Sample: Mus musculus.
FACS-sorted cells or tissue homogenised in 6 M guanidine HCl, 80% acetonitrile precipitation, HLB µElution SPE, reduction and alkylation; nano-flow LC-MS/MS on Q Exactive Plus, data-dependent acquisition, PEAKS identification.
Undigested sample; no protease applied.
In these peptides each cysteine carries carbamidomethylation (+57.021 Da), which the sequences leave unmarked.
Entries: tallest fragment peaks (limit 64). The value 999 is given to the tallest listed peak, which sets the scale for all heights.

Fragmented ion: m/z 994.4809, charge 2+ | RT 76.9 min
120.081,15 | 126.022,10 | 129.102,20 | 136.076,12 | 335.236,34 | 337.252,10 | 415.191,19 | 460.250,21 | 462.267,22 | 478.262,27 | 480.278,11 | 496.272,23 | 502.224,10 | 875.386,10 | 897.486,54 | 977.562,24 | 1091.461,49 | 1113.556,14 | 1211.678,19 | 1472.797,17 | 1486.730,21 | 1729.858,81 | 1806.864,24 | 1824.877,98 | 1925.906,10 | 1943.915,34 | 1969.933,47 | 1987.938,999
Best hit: (+42.01)-TDRSPFETDMLTLTRY
Posterior probability: 90%
Modifications: acetylation on the N-terminus
Molecular formula: C86H134N22O30S
Theoretical neutral mass: 1986.9357 Da
Precursor mass error: +5.8 ppm
Intensity explained: 75%
Cleavages seen: 6 of 15
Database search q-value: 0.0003
Stretches of unproven order: T1-D2, P5-E7, T8-D9, M10-R15
What each peak is: parent at 1987.938 | y14 at 1729.858 | y7 at 897.486 | b9 at 1091.461 | b15 at 1806.864 | y12 at 1486.730 | b3 at 415.191 | immonium F at 120.081 | y9 at 1113.556 | immonium Y at 136.076 | b4 at 502.224 | b7 at 875.386